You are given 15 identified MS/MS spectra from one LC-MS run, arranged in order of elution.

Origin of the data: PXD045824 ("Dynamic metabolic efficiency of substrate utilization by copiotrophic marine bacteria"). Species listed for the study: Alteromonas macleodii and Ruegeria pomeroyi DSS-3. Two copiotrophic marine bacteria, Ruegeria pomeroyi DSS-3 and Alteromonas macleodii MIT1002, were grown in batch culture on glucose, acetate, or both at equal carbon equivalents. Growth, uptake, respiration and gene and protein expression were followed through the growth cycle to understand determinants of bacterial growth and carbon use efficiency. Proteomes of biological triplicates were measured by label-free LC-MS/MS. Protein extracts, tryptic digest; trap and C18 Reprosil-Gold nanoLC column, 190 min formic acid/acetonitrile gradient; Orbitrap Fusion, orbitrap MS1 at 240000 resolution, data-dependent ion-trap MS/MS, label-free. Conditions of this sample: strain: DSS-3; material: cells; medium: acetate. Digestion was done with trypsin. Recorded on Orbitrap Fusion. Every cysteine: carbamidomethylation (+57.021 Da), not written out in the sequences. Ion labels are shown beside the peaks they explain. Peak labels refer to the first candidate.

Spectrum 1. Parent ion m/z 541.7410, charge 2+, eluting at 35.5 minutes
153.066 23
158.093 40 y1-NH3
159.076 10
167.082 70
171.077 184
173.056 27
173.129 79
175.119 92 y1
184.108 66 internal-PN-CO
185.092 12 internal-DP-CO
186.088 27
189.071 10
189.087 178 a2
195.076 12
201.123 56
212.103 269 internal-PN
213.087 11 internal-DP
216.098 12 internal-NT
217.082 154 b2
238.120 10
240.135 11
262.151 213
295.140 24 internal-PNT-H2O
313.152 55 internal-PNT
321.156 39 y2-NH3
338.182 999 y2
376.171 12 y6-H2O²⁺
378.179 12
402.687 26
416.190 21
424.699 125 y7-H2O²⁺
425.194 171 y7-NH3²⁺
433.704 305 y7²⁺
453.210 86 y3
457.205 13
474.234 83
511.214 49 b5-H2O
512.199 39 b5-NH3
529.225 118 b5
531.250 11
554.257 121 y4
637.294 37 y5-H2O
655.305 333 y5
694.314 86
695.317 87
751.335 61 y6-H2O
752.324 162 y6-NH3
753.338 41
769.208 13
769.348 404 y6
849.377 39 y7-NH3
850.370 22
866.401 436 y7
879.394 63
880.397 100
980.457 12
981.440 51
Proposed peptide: TDPNTTDYR
Match confidence: 99%
Chemical formula: C44H67N13O19 | Calculated mass: 1081.4676 Da

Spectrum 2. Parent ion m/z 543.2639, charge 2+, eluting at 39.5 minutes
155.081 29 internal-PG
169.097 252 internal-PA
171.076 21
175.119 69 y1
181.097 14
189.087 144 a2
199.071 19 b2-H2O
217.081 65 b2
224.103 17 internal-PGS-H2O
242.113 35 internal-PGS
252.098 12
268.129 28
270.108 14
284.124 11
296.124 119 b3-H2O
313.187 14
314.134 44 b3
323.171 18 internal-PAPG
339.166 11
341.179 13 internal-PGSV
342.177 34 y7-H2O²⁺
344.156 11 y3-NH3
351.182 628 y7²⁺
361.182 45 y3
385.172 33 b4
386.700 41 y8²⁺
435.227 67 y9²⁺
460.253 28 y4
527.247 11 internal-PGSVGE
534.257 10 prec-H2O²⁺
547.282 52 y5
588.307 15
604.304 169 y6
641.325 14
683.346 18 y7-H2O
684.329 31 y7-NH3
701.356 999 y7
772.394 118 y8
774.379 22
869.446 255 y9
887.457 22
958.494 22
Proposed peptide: DTPAPGSVGER
Match confidence: 99%
Chemical formula: C44H72N14O18 | Calculated mass: 1084.5149 Da

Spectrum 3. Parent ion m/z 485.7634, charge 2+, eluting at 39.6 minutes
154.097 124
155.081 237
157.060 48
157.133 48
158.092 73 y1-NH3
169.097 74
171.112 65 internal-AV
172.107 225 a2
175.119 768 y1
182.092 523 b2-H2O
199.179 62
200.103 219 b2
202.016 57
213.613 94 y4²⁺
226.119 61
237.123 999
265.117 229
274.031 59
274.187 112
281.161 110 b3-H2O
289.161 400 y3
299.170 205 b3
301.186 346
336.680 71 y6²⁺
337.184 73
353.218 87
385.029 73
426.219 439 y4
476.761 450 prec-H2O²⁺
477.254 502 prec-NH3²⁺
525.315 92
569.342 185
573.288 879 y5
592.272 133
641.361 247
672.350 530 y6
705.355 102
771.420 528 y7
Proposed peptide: QAVVFHGGR
Match confidence: 99%
Chemical formula: C43H67N15O11 | Calculated mass: 969.5144 Da

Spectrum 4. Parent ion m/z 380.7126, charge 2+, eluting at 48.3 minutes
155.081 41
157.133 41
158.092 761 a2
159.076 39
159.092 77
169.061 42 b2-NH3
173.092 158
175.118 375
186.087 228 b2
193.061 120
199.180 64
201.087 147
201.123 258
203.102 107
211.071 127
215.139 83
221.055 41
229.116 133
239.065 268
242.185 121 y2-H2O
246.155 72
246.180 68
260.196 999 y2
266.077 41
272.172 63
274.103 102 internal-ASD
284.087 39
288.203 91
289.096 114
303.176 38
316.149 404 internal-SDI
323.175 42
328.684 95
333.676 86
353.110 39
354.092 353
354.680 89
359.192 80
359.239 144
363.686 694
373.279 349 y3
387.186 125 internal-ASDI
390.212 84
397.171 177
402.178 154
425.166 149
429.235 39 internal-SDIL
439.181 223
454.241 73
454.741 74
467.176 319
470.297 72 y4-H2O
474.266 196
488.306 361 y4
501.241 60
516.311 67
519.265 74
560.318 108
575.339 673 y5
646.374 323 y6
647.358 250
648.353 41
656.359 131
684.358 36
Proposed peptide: NASDILK
Match confidence: 99%
Chemical formula: C32H57N9O12 | Calculated mass: 759.4127 Da

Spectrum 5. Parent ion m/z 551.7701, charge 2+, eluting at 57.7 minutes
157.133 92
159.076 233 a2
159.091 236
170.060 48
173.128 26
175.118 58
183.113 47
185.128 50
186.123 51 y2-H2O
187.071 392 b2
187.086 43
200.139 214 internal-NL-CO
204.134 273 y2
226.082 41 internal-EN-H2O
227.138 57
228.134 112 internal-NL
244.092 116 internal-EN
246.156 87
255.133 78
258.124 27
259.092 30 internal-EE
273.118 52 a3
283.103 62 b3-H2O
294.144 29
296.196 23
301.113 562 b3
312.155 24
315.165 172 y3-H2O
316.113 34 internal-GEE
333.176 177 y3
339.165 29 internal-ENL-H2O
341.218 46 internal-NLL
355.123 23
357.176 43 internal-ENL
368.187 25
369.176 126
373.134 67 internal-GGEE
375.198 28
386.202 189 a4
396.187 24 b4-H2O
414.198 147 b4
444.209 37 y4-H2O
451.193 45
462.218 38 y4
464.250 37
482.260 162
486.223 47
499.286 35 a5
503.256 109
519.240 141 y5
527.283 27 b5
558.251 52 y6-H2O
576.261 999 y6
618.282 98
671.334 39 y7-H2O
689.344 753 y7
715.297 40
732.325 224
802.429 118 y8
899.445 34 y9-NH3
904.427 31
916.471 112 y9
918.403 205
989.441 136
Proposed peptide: GENLLGGEEGK
Match confidence: 99%
Chemical formula: C45H75N13O19 | Calculated mass: 1101.5302 Da

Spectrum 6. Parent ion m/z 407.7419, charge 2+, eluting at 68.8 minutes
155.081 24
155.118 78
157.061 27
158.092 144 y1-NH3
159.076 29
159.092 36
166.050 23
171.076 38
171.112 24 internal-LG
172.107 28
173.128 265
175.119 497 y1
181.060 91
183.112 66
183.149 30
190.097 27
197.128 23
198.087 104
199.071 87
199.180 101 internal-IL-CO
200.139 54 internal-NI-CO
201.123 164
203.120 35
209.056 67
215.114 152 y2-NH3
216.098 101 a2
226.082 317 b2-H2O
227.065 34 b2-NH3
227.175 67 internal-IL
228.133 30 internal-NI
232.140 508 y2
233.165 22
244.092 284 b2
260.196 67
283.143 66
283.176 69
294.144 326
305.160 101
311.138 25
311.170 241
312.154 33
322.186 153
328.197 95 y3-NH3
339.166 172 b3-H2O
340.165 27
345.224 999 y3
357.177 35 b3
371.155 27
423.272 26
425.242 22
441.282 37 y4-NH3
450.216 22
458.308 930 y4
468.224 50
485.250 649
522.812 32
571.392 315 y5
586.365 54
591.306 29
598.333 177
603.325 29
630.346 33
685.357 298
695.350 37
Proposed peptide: ENILLGR
Match confidence: 99%
Chemical formula: C35H63N11O11 | Calculated mass: 813.4709 Da

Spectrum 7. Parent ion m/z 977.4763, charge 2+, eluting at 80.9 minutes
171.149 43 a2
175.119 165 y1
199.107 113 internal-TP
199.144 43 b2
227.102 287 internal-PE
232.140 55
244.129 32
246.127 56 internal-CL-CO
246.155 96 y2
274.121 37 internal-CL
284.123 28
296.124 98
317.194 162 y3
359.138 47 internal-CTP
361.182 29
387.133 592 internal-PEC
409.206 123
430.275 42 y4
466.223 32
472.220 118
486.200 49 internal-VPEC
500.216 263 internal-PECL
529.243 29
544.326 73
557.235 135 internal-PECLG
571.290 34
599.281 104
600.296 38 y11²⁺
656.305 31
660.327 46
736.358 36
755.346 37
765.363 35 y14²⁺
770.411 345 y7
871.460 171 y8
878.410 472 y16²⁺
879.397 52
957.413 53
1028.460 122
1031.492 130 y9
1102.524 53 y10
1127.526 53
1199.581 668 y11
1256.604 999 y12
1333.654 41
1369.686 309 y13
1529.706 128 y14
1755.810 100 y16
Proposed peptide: VVPECLGPACTPENIAAR
Match confidence: 99%
Chemical formula: C82H136N24O27S2 | Calculated mass: 1952.9448 Da

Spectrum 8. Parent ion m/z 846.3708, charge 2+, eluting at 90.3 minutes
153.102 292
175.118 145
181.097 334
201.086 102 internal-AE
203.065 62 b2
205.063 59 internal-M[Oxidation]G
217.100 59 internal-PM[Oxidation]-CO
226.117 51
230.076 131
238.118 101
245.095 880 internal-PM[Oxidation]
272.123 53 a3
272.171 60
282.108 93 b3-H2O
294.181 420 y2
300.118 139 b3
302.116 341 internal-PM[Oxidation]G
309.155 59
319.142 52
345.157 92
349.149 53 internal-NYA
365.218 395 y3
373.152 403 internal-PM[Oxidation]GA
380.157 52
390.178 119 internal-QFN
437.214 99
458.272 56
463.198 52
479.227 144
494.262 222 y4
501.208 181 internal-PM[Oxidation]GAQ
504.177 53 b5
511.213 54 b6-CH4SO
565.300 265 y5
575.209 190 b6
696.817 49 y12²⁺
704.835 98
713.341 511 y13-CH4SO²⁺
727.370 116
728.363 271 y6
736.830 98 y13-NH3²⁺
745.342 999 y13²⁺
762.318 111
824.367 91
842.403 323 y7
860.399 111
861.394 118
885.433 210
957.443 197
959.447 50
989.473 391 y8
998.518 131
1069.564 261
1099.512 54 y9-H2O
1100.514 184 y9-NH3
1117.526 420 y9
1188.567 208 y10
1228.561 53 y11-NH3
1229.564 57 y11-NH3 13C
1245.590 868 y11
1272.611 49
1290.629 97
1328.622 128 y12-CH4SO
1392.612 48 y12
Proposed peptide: SDPM[Oxidation]GAQFNYAEAFK
Match confidence: 99%
Chemical formula: C75H106N18O25S | Calculated mass: 1690.7297 Da

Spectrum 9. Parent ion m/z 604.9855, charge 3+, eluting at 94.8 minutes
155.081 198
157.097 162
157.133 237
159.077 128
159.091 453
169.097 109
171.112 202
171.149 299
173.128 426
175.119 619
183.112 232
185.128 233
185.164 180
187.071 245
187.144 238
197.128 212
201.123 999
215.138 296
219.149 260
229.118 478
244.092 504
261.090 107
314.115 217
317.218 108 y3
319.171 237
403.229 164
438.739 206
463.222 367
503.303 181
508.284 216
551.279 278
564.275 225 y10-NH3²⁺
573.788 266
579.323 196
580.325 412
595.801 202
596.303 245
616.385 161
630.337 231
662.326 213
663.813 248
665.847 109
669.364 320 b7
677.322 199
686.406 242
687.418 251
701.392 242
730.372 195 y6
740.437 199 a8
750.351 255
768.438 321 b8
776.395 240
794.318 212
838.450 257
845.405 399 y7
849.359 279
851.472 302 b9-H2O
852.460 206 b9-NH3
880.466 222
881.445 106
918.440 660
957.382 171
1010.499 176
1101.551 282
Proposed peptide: GALRVDGVTVDYYSAVK
Match confidence: 90%
Chemical formula: C81H129N21O26 | Calculated mass: 1811.9418 Da

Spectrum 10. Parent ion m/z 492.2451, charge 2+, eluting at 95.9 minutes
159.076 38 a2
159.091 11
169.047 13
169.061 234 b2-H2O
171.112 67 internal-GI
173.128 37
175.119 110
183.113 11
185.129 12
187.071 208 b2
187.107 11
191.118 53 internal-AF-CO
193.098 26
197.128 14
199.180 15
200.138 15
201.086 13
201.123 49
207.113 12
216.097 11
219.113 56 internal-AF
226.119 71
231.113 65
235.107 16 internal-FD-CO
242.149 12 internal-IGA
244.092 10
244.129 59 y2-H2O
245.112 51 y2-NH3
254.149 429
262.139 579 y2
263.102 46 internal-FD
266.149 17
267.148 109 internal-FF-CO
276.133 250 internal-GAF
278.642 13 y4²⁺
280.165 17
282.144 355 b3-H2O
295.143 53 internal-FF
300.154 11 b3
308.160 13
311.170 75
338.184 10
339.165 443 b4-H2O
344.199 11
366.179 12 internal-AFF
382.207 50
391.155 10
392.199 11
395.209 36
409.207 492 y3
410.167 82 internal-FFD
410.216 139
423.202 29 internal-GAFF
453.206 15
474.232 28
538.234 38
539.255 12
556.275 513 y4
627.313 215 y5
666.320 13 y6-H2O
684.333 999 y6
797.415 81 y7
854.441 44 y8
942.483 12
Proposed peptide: EGIGAFFDK
Match confidence: 99%
Chemical formula: C46H66N10O14 | Calculated mass: 982.4760 Da

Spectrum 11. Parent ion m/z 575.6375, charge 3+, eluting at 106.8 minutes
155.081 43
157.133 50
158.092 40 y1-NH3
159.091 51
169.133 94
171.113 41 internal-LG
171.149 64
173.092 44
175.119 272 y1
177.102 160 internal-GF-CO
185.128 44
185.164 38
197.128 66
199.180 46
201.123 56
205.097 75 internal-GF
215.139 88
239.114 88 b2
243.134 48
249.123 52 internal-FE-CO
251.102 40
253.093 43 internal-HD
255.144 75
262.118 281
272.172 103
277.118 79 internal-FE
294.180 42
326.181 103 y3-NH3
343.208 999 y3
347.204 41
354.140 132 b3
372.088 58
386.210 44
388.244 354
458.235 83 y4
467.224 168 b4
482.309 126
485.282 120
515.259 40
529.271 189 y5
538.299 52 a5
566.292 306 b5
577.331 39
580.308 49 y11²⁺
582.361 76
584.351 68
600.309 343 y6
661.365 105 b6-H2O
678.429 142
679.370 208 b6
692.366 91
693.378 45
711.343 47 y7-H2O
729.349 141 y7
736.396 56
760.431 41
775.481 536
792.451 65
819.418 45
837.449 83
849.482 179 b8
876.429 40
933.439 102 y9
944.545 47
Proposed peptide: THDLVILGFEAADPAR
Match confidence: 99%
Chemical formula: C77H121N21O24 | Calculated mass: 1723.8893 Da

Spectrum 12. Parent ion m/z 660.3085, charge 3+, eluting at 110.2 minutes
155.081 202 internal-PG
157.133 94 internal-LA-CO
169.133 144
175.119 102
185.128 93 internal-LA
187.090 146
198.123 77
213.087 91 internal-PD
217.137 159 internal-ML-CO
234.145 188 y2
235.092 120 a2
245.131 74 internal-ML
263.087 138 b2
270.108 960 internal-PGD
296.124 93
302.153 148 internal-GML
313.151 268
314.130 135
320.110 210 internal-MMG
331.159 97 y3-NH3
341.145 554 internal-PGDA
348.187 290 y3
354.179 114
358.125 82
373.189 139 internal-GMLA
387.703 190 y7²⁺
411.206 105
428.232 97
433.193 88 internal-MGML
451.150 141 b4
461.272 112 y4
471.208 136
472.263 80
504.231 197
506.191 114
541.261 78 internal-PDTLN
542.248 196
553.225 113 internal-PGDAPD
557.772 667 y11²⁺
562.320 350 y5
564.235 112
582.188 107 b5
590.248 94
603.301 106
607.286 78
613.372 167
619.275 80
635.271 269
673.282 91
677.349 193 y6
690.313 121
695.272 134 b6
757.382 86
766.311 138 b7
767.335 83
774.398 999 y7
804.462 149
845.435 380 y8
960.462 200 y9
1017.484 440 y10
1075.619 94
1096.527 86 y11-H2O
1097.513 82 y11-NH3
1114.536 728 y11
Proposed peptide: MMMGMLAVPGDAPDTLNSK
Match confidence: 99%
Chemical formula: C82H139N21O27S4 | Calculated mass: 1977.9032 Da

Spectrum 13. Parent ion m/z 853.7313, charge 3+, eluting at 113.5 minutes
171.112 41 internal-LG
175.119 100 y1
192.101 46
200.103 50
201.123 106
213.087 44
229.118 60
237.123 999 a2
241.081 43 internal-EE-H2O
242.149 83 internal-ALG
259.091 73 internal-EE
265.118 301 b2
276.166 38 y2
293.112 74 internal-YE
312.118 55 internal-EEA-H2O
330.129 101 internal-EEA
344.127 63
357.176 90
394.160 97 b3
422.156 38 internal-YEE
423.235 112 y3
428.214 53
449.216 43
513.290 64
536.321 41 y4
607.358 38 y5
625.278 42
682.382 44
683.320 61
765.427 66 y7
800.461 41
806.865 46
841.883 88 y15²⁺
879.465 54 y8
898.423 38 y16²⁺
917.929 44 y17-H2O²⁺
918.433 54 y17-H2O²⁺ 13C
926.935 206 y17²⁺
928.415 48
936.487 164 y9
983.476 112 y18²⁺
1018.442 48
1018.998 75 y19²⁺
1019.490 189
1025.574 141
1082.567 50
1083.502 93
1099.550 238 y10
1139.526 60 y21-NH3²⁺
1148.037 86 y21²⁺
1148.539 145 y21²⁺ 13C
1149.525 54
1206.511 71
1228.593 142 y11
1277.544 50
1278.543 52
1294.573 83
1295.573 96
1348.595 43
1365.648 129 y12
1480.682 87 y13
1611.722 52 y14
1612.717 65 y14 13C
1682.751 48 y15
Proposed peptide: TYEEALGLAMDHEYGNGTAIFTR
Match confidence: 99%
Chemical formula: C112H167N29O38S | Calculated mass: 2558.1748 Da

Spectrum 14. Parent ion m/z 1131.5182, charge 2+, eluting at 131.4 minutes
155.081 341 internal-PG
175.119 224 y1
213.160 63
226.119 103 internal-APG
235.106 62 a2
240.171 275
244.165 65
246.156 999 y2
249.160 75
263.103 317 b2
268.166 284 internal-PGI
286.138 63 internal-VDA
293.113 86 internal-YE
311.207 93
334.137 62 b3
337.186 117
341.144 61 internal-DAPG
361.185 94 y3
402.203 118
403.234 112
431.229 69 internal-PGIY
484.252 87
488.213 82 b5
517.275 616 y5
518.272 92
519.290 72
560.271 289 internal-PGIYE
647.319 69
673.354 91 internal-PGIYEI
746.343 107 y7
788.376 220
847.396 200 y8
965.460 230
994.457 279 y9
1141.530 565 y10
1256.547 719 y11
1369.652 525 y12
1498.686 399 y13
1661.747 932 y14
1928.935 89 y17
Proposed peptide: FDAPGIYEIDFFTNDGVDAR
Match confidence: 99%
Chemical formula: C103H144N24O34 | Calculated mass: 2261.0277 Da

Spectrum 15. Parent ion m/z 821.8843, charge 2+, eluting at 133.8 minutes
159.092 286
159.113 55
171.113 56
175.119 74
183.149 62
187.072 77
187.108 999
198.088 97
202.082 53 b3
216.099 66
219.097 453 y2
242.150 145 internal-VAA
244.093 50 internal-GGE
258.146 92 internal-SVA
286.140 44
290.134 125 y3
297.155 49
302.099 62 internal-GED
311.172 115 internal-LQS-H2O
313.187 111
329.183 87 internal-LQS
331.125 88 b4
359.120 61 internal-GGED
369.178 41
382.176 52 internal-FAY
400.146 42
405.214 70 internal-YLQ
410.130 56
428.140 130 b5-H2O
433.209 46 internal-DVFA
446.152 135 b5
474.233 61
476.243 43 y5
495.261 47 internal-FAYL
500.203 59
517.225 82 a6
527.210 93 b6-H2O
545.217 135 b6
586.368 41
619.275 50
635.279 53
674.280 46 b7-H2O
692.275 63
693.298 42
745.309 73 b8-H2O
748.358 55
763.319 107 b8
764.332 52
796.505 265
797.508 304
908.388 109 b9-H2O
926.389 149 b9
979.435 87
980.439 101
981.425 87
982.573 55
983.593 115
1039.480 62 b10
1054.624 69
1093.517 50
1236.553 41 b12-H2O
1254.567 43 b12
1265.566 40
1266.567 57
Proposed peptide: SGGEDVFAYLQSVAAE
Match confidence: 99%
Chemical formula: C72H107N17O27 | Calculated mass: 1641.7522 Da